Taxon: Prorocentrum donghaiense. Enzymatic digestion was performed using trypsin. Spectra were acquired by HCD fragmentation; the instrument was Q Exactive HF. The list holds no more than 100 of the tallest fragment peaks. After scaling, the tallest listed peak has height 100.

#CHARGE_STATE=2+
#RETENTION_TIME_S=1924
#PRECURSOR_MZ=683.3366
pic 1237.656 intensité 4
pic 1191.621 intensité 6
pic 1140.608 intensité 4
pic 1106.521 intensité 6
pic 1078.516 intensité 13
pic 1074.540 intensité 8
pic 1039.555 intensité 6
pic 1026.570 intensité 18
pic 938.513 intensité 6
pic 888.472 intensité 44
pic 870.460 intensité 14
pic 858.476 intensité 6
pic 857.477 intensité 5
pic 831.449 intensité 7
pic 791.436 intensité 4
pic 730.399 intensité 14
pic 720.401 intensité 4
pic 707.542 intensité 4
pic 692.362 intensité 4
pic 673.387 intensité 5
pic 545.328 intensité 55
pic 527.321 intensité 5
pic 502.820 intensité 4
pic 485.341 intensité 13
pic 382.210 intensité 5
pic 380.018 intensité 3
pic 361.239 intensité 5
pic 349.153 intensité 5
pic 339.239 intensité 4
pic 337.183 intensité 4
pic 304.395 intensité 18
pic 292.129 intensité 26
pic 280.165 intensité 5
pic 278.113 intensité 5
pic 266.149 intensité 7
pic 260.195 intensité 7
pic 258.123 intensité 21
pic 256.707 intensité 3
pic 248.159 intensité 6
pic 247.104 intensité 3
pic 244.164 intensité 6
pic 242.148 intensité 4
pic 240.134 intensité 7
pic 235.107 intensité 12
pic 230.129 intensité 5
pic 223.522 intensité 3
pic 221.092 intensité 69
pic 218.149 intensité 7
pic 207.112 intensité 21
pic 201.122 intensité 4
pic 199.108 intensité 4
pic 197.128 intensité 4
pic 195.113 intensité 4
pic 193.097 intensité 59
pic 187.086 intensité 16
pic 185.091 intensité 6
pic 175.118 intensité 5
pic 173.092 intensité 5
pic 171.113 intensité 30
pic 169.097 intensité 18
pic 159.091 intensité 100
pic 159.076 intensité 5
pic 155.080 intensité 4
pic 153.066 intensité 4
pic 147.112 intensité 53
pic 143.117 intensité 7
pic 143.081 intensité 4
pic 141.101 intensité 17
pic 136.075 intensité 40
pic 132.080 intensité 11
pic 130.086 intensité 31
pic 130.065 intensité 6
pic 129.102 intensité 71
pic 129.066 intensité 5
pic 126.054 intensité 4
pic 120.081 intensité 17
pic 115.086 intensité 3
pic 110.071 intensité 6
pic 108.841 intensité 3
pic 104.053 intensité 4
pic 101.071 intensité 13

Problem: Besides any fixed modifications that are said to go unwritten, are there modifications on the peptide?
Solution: The answer is no.

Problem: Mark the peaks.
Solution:
101.07  imm. Q
129.10  y1-H2O+
130.09  y1-NH3+
136.08  imm. Y
147.11  y1+
159.08  GT internal
159.09  imm. W
185.09  PS internal
193.10  a2+
201.12  SL internal
207.11  YA-CO internal
221.09  b2+
230.13  AW-CO internal
235.11  YA internal
248.16  y2+
258.12  AW internal
292.13  b3+
361.24  y3+
527.32  y5-H2O+
545.33  y5+
673.39  y6+
730.40  y7+
831.45  y8+
870.46  y9-H2O+
888.47  y9+
1074.54  y10+

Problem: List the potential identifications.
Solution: GYAWGTGQPSLTK
Est. probability: 90%
Runners-up: none

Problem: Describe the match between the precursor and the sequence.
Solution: That is an error of -10.1 ppm, since the calculated m/z is 683.3435.

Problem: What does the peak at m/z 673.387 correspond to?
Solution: The annotation at m/z 673.387 is y6+, which stands for the last 6 residues (QPSLTK), charge 1+.